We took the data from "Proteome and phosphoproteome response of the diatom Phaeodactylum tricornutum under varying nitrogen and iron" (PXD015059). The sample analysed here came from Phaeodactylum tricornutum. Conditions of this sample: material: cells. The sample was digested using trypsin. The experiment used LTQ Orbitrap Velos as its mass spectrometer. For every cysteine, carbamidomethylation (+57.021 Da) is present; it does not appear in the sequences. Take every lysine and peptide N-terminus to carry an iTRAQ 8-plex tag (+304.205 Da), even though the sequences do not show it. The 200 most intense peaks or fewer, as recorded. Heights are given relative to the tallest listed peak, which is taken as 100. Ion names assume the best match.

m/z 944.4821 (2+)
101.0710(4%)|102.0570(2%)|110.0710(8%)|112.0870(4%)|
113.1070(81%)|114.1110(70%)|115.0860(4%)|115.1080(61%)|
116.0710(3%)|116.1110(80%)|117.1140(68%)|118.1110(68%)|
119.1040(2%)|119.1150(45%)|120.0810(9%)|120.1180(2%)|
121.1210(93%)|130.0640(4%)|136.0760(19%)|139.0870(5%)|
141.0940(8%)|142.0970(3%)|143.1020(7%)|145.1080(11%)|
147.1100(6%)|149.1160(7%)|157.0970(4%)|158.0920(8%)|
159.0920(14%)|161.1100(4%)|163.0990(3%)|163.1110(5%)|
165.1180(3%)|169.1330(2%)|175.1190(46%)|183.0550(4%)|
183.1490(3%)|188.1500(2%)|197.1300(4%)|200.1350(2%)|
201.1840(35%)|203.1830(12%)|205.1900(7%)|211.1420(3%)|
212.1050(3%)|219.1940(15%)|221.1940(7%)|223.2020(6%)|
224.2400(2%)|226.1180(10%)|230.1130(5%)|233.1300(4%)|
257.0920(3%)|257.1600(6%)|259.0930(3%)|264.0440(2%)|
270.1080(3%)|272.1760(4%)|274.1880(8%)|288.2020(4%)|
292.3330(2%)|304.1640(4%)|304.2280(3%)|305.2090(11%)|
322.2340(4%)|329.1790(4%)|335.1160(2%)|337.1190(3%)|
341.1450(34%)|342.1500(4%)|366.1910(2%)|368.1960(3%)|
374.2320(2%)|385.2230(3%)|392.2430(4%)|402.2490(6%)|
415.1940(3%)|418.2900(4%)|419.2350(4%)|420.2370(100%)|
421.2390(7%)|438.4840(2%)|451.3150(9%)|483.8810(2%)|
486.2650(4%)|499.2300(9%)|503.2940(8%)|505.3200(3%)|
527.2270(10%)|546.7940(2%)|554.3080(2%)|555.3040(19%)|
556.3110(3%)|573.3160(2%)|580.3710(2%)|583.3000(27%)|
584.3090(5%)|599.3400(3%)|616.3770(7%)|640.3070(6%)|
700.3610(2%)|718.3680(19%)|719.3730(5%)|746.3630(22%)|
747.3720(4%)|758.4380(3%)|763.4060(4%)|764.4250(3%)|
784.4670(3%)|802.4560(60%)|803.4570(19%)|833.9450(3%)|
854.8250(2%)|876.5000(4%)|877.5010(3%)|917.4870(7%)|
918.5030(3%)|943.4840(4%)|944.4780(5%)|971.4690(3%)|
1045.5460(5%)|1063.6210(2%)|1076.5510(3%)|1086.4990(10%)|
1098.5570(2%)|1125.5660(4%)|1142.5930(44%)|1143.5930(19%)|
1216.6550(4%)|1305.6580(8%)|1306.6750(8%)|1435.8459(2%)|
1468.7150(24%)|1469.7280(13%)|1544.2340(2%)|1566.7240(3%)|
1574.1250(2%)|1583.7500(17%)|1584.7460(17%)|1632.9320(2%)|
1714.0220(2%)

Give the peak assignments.
101.0710  immonium Q
112.0870  immonium R-NH3
113.1070  tag reporter
114.1110  tag reporter
115.1080  tag reporter
116.1110  tag reporter
117.1140  tag reporter
118.1110  tag reporter
119.1040  tag reporter
119.1150  tag reporter
120.1180  tag reporter
121.1210  tag reporter
136.0760  immonium Y
158.0920  y1-NH3
159.0920  immonium W
175.1190  y1
226.1180  internal-PQ
230.1130  internal-TQ
257.1600  y2-NH3
274.1880  y2
329.1790  internal-TQV
341.1450  internal-PQD
342.1500  internal-PQD M+1
385.2230  y3-NH3
392.2430  a1
402.2490  y3
415.1940  internal-DWL
420.2370  b1
421.2390  b1 M+1
486.2650  y4-NH3
503.2940  y4
527.2270  internal-PQDW
555.3040  a2
556.3110  a2 M+1
583.3000  b2
599.3400  y5-NH3
616.3770  y5
640.3070  internal-PQDWL
718.3680  a3
719.3730  a3 M+1
746.3630  b3
747.3720  b3 M+1
802.4560  y6
803.4570  y6 M+1
917.4870  y7
943.4840  a5
944.4780  prec 2+
971.4690  b5
1045.5460  y8
1086.4990  b6
1125.5660  y9-NH3
1142.5930  y9
1143.5930  y9 M+1
1305.6580  y10
1468.7150  y11
1469.7280  y11 M+1

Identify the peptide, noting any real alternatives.
DYYPQDWLTQVR
Match confidence: 0.99

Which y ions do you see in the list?
y1, y2, y3, y4, y5, y6, y7, y8, y9, y10 and y11.

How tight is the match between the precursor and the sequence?
From the calculated m/z, 944.4808, an error of +1.4 ppm follows.

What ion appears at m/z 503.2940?
m/z 503.2940, ion y4, the last 4 residues (TQVR), charge 1+.